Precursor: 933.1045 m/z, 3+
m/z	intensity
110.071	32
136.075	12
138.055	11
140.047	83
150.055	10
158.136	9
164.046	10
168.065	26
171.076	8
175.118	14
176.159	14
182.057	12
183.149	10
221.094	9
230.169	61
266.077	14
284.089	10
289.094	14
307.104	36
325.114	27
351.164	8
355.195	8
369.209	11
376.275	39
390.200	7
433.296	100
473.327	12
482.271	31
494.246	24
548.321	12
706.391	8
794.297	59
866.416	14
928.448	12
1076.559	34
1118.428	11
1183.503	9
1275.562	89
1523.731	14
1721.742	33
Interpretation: (+229.16)-C(+57.02)EC(+57.02)DLRPDPAYDPIC(+57.02)GTDGK(+229.16)
Match confidence: 0.90
Alternatives: none
Modifications: a TMT 6/10/11-plex tag on the N-terminus, carbamidomethylation on C1, carbamidomethylation on C3, carbamidomethylation on C15 and a TMT 6/10/11-plex tag on K20; Calculated monoisotopic mass: 2796.2923 Da; Precursor mass error: -0.2 ppm; Intensity explained: 52%; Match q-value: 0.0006; Protein match: Kazal-like domain-containing protein (NEMVEDRAFT_v1g107530, A7S7E2); Position in protein: 118-137; Observed mass: 2796.292 Da
Peak labels: y1 (376.28), y2 (433.30), y3 (548.32), y5 (706.39), y6 (866.42), y8 (1076.56), b1 (390.20), b4 (794.30), b8 (1275.56), b12 (1721.74), internal-DLRP (482.27), immonium Y (136.08), tag ion (230.17)

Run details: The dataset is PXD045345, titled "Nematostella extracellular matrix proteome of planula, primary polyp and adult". Biological source: Nematostella vectensis. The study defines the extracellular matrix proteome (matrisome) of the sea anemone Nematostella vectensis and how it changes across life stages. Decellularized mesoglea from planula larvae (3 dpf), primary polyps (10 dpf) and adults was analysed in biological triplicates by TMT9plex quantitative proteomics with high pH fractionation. Conditions of this sample: material: decellularized mesoglea (extracellular matrix). Digestion: trypsin. The experiment used Q Exactive as its mass spectrometer.